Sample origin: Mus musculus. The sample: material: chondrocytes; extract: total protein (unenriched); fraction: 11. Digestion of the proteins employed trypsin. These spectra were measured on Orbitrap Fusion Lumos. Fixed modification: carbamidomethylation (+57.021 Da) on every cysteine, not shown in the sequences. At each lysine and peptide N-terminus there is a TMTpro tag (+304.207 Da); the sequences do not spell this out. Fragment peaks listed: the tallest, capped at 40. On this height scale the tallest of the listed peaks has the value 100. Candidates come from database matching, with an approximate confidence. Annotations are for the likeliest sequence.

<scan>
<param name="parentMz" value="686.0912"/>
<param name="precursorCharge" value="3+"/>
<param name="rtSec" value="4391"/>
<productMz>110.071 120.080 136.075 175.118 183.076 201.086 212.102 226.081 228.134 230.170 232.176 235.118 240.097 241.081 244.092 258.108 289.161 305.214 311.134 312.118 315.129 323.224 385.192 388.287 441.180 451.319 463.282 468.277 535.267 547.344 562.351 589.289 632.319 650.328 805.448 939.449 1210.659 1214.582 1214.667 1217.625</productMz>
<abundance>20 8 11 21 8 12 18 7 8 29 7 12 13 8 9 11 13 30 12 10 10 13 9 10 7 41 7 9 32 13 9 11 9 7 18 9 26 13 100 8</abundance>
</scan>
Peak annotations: [(451.319, "y1"), (305.214, "intact tag"), (547.344, "b4(2+)")]
Putative IDs:
  KLQDAAEQLK (60%)
Precursor neutral mass: 2055.252 Da